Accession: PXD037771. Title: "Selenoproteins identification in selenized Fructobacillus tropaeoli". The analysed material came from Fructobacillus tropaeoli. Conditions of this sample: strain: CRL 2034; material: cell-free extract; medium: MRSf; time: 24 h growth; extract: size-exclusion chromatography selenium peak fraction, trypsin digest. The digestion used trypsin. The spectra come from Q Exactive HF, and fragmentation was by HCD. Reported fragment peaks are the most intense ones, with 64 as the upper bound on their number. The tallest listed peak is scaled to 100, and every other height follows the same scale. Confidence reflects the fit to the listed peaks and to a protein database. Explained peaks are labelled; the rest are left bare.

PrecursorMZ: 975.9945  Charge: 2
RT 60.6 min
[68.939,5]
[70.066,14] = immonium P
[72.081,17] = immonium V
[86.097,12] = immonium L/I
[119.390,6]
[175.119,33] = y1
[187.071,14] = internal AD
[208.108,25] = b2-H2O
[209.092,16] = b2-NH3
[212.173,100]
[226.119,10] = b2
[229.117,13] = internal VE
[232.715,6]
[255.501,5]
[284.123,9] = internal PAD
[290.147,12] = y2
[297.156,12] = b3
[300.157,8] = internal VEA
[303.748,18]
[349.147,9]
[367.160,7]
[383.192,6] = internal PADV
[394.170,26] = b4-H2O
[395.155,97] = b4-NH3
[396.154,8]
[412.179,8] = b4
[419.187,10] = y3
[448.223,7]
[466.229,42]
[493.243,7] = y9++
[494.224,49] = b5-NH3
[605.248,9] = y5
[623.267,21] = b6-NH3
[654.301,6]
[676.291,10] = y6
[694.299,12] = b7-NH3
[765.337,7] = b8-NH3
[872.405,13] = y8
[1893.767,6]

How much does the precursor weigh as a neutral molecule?
The neutral mass is 1949.974 Da, from (m/z − 1.00728) × 2.

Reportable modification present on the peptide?
Negative.

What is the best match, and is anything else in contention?
QPADVEAALALPVAGEEDR (0.99)